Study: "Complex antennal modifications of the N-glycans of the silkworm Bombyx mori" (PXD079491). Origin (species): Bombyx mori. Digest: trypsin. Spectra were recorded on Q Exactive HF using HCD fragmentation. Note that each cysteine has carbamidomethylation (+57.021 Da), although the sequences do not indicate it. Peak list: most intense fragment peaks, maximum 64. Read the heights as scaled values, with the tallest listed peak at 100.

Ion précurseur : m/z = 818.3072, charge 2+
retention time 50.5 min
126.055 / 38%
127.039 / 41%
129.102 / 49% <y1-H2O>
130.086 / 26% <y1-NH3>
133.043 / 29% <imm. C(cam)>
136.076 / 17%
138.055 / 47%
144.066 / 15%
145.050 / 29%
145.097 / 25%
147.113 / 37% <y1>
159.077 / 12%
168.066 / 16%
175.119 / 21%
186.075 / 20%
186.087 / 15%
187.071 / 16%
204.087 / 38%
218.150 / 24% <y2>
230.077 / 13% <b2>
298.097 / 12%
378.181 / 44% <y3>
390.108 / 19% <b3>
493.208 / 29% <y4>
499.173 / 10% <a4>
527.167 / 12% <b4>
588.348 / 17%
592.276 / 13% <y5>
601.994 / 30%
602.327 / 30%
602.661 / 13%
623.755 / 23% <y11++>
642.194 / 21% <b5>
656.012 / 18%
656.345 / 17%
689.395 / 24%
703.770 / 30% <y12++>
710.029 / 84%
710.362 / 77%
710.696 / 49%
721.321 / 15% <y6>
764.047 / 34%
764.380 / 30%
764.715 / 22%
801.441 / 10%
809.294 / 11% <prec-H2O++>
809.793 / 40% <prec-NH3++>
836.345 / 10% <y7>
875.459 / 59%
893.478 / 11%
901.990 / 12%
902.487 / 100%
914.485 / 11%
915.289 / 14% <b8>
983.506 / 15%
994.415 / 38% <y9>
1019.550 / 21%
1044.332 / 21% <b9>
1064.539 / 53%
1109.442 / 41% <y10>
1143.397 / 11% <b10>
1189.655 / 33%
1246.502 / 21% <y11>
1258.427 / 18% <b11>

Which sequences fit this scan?
NDCHDGTDEVDCAK
Confidence: 99%

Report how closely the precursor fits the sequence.
Since the calculated m/z is 818.3041, the error works out to +3.8 ppm.

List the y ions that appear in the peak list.
y1, y2, y3, y4, y5, y6, y7, y9, y10, y11 and y12.